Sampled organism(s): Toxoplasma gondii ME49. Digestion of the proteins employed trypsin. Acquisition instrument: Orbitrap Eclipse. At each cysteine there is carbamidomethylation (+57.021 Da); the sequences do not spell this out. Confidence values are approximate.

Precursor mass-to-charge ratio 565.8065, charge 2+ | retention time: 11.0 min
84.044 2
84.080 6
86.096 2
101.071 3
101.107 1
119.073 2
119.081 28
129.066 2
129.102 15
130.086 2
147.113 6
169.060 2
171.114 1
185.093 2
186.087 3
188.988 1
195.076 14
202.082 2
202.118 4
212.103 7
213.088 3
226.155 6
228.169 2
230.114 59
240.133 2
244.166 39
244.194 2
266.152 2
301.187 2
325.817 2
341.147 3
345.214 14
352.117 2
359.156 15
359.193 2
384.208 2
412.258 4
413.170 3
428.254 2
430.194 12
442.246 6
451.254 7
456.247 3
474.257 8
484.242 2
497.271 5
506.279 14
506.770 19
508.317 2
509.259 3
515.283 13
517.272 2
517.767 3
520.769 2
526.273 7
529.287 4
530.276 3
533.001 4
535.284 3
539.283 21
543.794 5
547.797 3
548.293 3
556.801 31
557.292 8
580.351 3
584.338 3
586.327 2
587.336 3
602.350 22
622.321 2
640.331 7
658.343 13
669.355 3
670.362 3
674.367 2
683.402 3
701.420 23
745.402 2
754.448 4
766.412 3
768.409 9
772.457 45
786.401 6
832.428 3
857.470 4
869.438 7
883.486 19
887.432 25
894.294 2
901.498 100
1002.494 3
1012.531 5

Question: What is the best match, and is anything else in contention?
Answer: TQEAVKETPK, 99%

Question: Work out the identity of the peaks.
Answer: 147.113 [y1] | 244.166 [y2] | 345.214 [y3] | 474.257 [y4] | 602.350 [y5] | 701.420 [y6] | 772.457 [y7] | 901.498 [y8] | 451.254 [y8++] | 515.283 [y9++] | 230.114 [b2] | 359.156 [b3] | 430.194 [b4] | 786.401 [b7] | 129.102 [y1-H2O] | 130.086 [y1-NH3] | 226.155 [y2-H2O] | 456.247 [y4-H2O] | 584.338 [y5-H2O] | 754.448 [y7-H2O] | 883.486 [y8-H2O] | 442.246 [y8-H2O++] | 1012.531 [y9-NH3] | 506.279 [y9-H2O++] | 506.770 [y9-NH3++] | 212.103 [b2-H2O] | 213.088 [b2-NH3] | 341.147 [b3-H2O] | 413.170 [b4-NH3] | 640.331 [b6-NH3] | 869.438 [b8-H2O] | 484.242 [b9-NH3++] | 202.118 [a2] | 556.801 [parent-H2O++] | 557.292 [parent-NH3++] | 171.114 [int(AV)] | 228.169 [int(VK)] | 359.193 [int(KET)] | 428.254 [int(EAVK)] | 84.044 [E-H2O immonium] | 84.080 [K-NH3 immonium] | 101.071 [Q immonium] | 101.107 [K immonium]

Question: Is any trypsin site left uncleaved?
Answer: Cleavage did not occur after K6; the total is 1.